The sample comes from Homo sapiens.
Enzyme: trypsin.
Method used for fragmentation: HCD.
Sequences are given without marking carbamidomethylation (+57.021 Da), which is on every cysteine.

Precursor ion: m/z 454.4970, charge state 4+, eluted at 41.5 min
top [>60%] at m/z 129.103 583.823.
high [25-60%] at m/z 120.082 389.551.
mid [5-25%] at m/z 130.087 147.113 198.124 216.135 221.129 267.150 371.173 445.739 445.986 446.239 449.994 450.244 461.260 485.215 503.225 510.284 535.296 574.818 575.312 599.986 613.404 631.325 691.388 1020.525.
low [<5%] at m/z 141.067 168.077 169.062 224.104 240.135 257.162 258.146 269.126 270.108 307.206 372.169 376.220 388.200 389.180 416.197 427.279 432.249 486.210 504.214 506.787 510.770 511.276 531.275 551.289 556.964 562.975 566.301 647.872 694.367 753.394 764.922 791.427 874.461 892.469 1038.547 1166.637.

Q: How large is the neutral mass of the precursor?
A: Mass (neutral) 1813.959 Da, computed as (m/z − 1.00728) × 4.

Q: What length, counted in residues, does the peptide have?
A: The peptide has 16 residues.

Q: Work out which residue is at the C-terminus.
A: K (lysine).

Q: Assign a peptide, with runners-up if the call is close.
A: {"QGTFSKPGGYRLFTQK": "high, 99%"}

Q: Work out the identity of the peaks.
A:
- 147.11: y1
- 376.22: y3
- 506.79: y8(2+)
- 535.30: y9(2+)
- 1166.64: y10
- 583.82: y10(2+)
- 389.55: y10(3+)
- 647.87: y11(2+)
- 432.25: y11(3+)
- 691.39: y12(2+)
- 461.26: y12(3+)
- 764.92: y13(2+)
- 510.28: y13(3+)
- 562.98: y15(3+)
- 129.10: y1-H2O
- 130.09: y1-NH3
- 257.16: y2-H2O
- 258.15: y2-NH3
- 574.82: y10-H2O(2+)
- 575.31: y10-NH3(2+)
- 168.08: b2-H2O
- 169.06: b2-NH3
- 269.13: b3-H2O
- 270.11: b3-NH3
- 416.20: b4-H2O
- 503.23: b5-H2O
- 504.21: b5-NH3
- 631.33: b6-H2O
- 449.99: prec-H2O(4+)
- 450.24: prec-NH3(4+)
- 198.12: int SK-H2O
- 216.14: int SK
- 120.08: immonium F

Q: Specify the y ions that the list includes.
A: y1, y3, y8, y9, y10, y11, y12, y13 and y15.

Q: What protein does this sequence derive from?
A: Guanylate-binding protein 2 (GBP2, P32456), residues 422 to 437.